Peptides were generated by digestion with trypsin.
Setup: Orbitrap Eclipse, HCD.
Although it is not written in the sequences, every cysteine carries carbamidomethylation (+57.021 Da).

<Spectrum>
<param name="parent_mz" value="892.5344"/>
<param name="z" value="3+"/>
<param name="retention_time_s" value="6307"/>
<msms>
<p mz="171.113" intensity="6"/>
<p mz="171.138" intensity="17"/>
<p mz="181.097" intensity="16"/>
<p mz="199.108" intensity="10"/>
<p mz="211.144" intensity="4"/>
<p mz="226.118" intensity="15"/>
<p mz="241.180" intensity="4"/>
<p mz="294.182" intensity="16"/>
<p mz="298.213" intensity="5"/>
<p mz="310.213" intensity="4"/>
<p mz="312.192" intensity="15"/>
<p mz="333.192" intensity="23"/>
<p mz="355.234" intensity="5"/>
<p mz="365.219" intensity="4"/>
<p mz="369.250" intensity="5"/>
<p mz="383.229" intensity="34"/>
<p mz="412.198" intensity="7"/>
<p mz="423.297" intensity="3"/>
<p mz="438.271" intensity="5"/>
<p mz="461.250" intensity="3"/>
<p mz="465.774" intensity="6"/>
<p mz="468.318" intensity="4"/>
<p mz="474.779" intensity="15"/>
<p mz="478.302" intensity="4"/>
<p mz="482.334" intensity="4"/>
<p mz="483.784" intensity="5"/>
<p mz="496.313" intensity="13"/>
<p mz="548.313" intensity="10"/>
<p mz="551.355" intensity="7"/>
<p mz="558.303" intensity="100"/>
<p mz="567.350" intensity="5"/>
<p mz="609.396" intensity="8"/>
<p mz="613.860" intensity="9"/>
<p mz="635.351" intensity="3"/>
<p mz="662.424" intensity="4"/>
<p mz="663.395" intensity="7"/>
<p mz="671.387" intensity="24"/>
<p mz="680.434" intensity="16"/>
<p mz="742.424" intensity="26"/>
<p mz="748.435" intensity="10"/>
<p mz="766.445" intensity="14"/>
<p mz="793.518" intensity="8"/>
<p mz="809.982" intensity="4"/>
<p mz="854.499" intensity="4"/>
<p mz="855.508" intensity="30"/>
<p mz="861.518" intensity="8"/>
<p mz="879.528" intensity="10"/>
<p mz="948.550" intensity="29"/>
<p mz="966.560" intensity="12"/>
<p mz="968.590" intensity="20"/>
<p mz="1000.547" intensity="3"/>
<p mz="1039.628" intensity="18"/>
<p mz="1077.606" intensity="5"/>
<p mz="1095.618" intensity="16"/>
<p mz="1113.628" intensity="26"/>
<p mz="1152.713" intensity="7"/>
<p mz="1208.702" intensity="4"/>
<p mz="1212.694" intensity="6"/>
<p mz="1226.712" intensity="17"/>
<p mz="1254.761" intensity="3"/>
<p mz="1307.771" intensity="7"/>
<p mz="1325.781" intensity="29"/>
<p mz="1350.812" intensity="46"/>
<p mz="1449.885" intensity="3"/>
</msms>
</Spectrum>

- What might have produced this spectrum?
  1. LPIVQGGTISFLVPTLAILALPQWK (high)

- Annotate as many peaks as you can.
  171.113 (int PT-CO) | 181.097 (int PT-H2O) | 199.108 (int PT) | 211.144 (b2) | 226.118 (int PQ) | 294.182 (int PTL-H2O) | 298.213 (int LAI) | 310.213 (int PIV) | 312.192 (int PTL) | 333.192 (y2) | 369.250 (int AILA) | 383.229 (int PTLA) | 412.198 (int PQW) | 423.297 (b4) | 438.271 (int PIVQ) | 461.250 (y3) | 496.313 (int PTLAI) | 551.355 (b5) | 558.303 (y4) | 609.396 (int PTLAIL) | 671.387 (y5) | 742.424 (y6) | 748.435 (b8-H2O) | 766.445 (b8) | 855.508 (y7) | 861.518 (b9-H2O) | 879.528 (b9) | 948.550 (b10-H2O) | 966.560 (b10) | 968.590 (y8) | 1039.628 (y9) | 1095.618 (b11-H2O) | 1113.628 (b11) | 1152.713 (y10) | 1208.702 (b12-H2O) | 1226.712 (b12) | 1307.771 (b13-H2O) | 1325.781 (b13) | 1350.812 (y12) | 1449.885 (y13)

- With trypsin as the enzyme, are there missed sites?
  Missed sites: 0.

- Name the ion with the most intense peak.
  You are looking at y4 at m/z 558.303, which corresponds to the last 4 residues (PQWK), charge 1+.

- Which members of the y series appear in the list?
  y2, y3, y4, y5, y6, y7, y8, y9, y10, y12 and y13.